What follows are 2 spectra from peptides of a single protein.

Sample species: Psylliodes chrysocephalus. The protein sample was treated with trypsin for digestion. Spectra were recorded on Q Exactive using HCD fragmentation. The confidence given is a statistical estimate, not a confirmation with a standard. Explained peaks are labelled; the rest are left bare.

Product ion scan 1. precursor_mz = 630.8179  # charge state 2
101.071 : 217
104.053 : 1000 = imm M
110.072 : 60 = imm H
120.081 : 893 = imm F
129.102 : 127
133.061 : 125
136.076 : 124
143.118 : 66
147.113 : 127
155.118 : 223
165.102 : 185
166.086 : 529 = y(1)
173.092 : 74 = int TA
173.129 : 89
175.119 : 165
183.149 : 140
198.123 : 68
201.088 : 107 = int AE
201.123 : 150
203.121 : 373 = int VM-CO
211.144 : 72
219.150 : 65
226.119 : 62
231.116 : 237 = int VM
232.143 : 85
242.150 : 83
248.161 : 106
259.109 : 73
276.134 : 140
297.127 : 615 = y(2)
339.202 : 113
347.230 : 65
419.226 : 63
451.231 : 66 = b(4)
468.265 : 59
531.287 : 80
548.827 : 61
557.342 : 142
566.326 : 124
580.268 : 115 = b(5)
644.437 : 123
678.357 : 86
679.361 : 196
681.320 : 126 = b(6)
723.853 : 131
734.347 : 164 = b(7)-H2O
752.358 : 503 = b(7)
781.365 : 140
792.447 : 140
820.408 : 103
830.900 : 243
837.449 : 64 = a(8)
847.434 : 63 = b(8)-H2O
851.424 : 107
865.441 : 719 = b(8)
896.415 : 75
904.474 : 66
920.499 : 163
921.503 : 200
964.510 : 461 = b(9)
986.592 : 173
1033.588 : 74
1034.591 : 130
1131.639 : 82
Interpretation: IAEHETALVMF - 0.99

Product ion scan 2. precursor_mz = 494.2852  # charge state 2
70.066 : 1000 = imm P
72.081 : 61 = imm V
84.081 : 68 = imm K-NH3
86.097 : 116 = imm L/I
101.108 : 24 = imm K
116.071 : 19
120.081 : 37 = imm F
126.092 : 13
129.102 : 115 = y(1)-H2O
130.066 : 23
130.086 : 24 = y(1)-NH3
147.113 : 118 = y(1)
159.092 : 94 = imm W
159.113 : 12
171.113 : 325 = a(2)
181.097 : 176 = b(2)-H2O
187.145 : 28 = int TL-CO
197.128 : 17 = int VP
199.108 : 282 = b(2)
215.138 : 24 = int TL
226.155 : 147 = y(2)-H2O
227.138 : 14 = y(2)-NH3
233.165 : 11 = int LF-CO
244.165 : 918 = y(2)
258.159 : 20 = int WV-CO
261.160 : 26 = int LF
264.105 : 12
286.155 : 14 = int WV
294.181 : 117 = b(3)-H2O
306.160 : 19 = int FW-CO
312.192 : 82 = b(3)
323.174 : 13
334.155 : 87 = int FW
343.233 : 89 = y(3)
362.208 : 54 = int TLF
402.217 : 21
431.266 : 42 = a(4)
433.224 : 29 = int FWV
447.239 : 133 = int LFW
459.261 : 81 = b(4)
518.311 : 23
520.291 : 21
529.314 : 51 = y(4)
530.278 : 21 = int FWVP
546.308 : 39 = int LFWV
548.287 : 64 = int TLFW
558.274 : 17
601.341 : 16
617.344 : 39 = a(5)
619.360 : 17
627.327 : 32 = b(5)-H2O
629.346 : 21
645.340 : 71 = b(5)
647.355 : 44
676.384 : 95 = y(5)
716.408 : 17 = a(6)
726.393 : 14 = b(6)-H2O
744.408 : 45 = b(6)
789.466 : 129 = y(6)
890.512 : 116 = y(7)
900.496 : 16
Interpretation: PTLFWVPK - 0.99

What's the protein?
Protein disulfide-isomerase (PSYICH_LOCUS4166, A0A9P0CMB4).

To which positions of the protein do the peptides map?
IAEHETALVMF (35-45), PTLFWVPK (438-445).

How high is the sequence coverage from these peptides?
4% of the sequence (19 out of 491 residues).